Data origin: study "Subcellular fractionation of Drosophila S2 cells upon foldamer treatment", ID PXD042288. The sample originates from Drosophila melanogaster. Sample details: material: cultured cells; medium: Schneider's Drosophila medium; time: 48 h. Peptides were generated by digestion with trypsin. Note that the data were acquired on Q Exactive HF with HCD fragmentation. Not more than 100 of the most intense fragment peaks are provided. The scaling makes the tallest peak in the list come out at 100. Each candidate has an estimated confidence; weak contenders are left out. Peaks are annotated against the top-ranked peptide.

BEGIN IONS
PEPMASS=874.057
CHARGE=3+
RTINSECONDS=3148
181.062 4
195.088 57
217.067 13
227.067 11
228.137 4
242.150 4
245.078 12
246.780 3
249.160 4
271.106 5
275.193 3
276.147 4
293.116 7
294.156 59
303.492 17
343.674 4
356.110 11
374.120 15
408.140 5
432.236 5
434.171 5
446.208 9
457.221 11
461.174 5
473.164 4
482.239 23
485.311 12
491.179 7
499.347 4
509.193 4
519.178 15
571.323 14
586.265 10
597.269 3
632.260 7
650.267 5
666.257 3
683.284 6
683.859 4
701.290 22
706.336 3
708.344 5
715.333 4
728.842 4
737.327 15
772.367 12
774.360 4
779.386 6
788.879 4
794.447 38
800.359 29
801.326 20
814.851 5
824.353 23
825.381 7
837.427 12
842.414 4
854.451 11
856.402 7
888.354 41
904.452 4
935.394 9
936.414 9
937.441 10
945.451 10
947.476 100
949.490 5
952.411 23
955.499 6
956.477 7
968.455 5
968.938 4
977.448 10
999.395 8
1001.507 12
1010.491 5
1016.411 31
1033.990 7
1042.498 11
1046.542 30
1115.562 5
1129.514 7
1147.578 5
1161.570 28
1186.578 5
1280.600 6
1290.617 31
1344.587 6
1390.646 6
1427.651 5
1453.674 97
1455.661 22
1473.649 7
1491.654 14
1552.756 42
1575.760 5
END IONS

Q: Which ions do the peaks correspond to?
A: 482.239 is y4, 597.269 is y5 +D, 801.326 is y7 +GM(ox), 888.354 is y8 +S, 1016.411 is y9 +Q, 1344.587 is y12 +NTL, 814.851 is y14(2+) +HF, 1042.498 is y18(2+), 245.078 is b2 +ED, 374.120 is b3 +E, 650.267 is b5 +YL, 1129.514 is b9, 1390.646 is b11 +FN, 1491.654 is b12 +T, 824.353 is y8-64, 952.411 is y9-64, 999.395 is y9-17, 1427.651 is y13-64, 977.448 is y17-17(2+), 1033.990 is y18-17(2+), 227.067 is b2-18, 356.110 is b3-18, 519.178 is b4-18, 632.260 is b5-18, 1473.649 is b12-18, 737.327 is b12-18(2+), 408.140 is int DEY

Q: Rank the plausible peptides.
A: EDEYLQTLHFNTLQSGM(ox)DGSYR
Estimated confidence: very high